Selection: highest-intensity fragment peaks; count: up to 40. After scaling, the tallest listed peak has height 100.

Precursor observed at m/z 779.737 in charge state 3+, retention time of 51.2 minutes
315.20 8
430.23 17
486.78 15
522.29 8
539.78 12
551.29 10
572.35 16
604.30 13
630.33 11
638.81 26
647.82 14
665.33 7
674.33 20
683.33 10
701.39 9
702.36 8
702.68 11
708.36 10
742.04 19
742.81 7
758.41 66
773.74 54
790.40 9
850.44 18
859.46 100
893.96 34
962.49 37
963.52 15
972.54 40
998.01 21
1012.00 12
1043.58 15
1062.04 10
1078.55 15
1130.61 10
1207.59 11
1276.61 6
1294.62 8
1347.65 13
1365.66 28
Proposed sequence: LTQAHGLEIDESALTGETRPAK [near certain]
Formula: C99H165N29O36 | Monoisotopic mass: 2336.1972 Da | Intensity explained: 96% | Cleavages seen: 16 of 21 | Residues whose order the peaks leave open: G6-E8, T18-R19, P20-K22
Labelled peaks: 315.20: y3; 430.23: y8 2+; 486.78: y9 2+; 522.29: y10 2+; 539.78: b10 2+; 551.29: b5; 572.35: y5; 604.30: b11 2+; 630.33: y12 2+; 638.81: b12-H2O 2+; 647.82: b12 2+; 674.33: b13-H2O 2+; 683.33: b13 2+; 701.39: y6; 708.36: y20 3+; 742.04: y21 3+; 758.41: y7; 773.74: precursor-H2O 3+; 790.40: b15 2+; 850.44: b8; 859.46: y8; 893.96: y17 2+; 962.49: y18 2+; 963.52: b9; 972.54: y9; 998.01: y19 2+; 1012.00: b19 2+; 1043.58: y10; 1062.04: y20 2+; 1078.55: b10; 1130.61: y11; 1207.59: b11; 1276.61: b12-H2O; 1294.62: b12; 1347.65: b13-H2O; 1365.66: b13

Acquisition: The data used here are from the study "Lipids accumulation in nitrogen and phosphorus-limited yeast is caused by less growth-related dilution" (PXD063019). Organisms in this study: Yarrowia lipolytica and Rhodotorula toruloides. Recorded for this sample: strain: IFO0880; material: cells; method: label-free data-dependent acquisition, Orbitrap Fusion Lumos. Digestion enzyme: trypsin. Fragmented using HCD.